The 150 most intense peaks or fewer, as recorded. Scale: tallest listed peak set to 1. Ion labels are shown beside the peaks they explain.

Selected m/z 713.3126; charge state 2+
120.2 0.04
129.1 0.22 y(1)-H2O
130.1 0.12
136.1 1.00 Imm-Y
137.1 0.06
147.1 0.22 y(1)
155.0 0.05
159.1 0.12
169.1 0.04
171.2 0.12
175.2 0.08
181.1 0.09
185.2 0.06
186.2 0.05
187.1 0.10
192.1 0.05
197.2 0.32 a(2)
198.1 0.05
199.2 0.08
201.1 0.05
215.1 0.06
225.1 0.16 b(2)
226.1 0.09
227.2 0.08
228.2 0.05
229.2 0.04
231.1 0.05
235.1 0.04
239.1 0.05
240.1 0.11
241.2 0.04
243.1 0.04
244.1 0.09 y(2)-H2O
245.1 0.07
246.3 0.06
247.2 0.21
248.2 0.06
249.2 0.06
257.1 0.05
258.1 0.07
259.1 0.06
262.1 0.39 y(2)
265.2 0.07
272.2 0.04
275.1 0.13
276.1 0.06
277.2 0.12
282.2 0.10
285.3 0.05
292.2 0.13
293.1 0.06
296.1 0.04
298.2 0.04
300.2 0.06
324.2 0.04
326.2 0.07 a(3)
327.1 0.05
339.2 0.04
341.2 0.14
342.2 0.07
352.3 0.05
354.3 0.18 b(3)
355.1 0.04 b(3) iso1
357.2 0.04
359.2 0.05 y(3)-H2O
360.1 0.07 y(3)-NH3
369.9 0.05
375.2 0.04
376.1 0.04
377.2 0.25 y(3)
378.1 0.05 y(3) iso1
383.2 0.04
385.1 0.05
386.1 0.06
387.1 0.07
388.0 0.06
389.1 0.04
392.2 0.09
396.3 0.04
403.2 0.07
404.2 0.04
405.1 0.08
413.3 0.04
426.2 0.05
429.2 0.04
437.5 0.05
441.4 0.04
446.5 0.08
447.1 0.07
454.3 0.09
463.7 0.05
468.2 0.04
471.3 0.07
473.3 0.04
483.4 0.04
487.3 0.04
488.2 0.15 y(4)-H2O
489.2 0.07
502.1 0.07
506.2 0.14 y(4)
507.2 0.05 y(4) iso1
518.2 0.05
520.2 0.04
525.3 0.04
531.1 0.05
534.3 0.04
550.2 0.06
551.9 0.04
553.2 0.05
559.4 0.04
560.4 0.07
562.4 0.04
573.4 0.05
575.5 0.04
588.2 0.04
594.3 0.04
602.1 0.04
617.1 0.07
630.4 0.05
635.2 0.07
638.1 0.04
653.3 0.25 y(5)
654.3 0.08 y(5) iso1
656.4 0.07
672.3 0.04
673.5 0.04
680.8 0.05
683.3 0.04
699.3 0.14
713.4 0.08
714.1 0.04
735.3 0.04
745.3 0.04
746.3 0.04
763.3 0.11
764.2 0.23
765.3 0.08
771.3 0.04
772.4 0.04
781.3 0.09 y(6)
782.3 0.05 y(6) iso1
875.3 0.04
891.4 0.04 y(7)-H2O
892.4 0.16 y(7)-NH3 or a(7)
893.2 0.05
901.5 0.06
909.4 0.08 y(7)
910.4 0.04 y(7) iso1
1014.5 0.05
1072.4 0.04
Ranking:
- [Ammonia-loss]-QLEYQQFEDDK, almost certain
Molecular formula: C63H88N14O24
Monoisotopic mass: 1424.6096 Da
Cleavages seen: 9 of 10
Protein match: Band 4.1-like protein 3 (Epb41l3, Q9WV92)
Protein positions: 84-94
Protein's organism: Mus musculus
Precursor neutral mass: 1424.611 Da
Stretches of unproven order: Q1-L2

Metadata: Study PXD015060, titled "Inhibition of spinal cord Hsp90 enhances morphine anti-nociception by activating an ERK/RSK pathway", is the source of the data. The sample was prepared from Mus musculus. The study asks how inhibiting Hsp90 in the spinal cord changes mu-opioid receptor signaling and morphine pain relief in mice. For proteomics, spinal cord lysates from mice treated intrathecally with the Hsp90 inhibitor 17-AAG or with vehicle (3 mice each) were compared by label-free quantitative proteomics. Conditions of this sample: material: spinal cord lysate; extract: SDS-PAGE gel slice, in-gel trypsin digest. Instrument of acquisition: Orbitrap Fusion Lumos. Fragment masses are of low resolution, good to about 0.5 m/z.